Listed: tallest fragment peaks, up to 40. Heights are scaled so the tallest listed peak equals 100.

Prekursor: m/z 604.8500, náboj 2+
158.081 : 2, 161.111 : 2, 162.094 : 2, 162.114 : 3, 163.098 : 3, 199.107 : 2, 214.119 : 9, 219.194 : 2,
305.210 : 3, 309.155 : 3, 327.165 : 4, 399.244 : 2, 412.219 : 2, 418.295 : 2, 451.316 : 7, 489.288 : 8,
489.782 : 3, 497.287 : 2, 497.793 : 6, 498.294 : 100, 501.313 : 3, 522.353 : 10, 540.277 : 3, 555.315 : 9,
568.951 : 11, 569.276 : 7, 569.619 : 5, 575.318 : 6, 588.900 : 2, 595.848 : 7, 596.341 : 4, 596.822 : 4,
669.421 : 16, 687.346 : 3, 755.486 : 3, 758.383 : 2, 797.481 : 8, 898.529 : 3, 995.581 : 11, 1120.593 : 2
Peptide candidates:
- VNPTQFAK[+304.2054] - secure, 99%
Mods: an iTRAQ 8-plex tag on K8 | Theoretical neutral mass: 1207.6868 Da | Mass error: -1.1 ppm | Matched intensity: 77% | Protein: 60S ribosomal protein L18a (PTTT1_LOCUS14136, A0A8J9T2G5) | Location: 140-147 | Protein's organism: Phaeodactylum tricornutum | Measured neutral mass: 1207.685 Da | Order taken from the database: none
Ion assignments: 199.107: PT internal, 214.119: b2, 305.210: whole tag, 309.155: PTQ-H2O internal, 327.165: PTQ internal, 399.244: y4 2+, 412.219: b4, 451.316: y1, 489.288: y6-H2O 2+, 489.782: y6-NH3 2+, 498.294: y6 2+, 522.353: y2, 540.277: b5, 555.315: y7 2+, 595.848: precursor-H2O 2+, 596.341: precursor-NH3 2+, 669.421: y3, 687.346: b6, 758.383: b7, 797.481: y4, 898.529: y5, 995.581: y6

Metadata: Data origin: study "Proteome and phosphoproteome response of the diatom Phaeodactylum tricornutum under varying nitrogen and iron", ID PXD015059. Sampled organism(s): Phaeodactylum tricornutum. Recorded for this sample: material: cells. Enzyme: trypsin. Spectra from LTQ Orbitrap Velos.